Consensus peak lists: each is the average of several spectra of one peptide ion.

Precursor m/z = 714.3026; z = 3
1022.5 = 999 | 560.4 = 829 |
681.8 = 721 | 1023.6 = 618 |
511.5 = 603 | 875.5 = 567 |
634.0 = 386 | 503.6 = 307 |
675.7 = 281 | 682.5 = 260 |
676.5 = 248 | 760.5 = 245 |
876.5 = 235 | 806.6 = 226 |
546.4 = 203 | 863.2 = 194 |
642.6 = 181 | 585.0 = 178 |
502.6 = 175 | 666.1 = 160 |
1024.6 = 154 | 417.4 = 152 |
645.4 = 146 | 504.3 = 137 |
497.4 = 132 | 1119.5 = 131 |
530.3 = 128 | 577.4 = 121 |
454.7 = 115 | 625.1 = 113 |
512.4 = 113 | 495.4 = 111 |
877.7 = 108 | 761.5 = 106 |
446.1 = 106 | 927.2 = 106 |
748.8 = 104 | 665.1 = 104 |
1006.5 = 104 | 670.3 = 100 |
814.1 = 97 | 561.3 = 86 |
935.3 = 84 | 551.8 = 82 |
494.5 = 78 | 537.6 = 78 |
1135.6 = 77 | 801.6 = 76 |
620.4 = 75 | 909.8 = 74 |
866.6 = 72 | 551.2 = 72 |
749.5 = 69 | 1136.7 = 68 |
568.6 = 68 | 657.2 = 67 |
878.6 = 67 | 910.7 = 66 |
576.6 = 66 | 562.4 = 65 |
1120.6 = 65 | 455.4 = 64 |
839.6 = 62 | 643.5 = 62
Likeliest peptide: SHS(ph)KGDQDAIFDDDIQNR
Conf.: 60%
Next best: S(ph)HSKGDQDAIFDDDIQNR (40%)
The fragments leave the site open.
Peak labels under the best match:
1022.5 = 999 "y8" | 560.4 = 829 "b10²⁺" |
681.8 = 721 "parent-H3PO4³⁺" | 1023.6 = 618 "y8+i" |
511.5 = 603 "b10-H3PO4²⁺" | 875.5 = 567 "y7 or y15²⁺" |
634.0 = 386 "b11²⁺" | 503.6 = 307 "b9²⁺" |
675.7 = 281 "none" | 682.5 = 260 "none" |
676.5 = 248 "none" | 760.5 = 245 "y6" |
876.5 = 235 "none" | 806.6 = 226 "b14²⁺" |
546.4 = 203 "none" | 863.2 = 194 "b15²⁺" |
642.6 = 181 "b12-H3PO4²⁺" | 585.0 = 178 "b11-H3PO4²⁺" |
502.6 = 175 "none" | 666.1 = 160 "none" |
1024.6 = 154 "none" | 417.4 = 152 "y3" |
645.4 = 146 "y5" | 504.3 = 137 "none" |
497.4 = 132 "none" | 1119.5 = 131 "b10" |
530.3 = 128 "y4" | 577.4 = 121 "b5" |
454.7 = 115 "b9-H3PO4²⁺" | 625.1 = 113 "none" |
512.4 = 113 "none" | 495.4 = 111 "none" |
877.7 = 108 "none" | 761.5 = 106 "y6+i" |
446.1 = 106 "none" | 927.2 = 106 "b16²⁺" |
748.8 = 104 "b13²⁺" | 665.1 = 104 "none" |
1006.5 = 104 "b9" | 670.3 = 100 "none" |
814.1 = 97 "b15-H3PO4²⁺" | 561.3 = 86 "none" |
935.3 = 84 "b8 or b17-H3PO4²⁺" | 551.8 = 82 "none" |
494.5 = 78 "none" | 537.6 = 78 "none" |
1135.6 = 77 "y9" | 801.6 = 76 "none" |
620.4 = 75 "none" | 909.8 = 74 "none" |
866.6 = 72 "y15-H2O²⁺" | 551.2 = 72 "none" |
749.5 = 69 "none" | 1136.7 = 68 "y9+i" |
568.6 = 68 "y9²⁺" | 657.2 = 67 "none" |
878.6 = 67 "none" | 910.7 = 66 "none" |
576.6 = 66 "none" | 562.4 = 65 "none" |
1120.6 = 65 "b10+i" | 455.4 = 64 "none" |
839.6 = 62 "none" | 643.5 = 62 "none"

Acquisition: The biological material was derived from Plasmodium falciparum. Fragmentation used: CID. Low-resolution MS/MS; allow 0.5 m/z on fragment masses.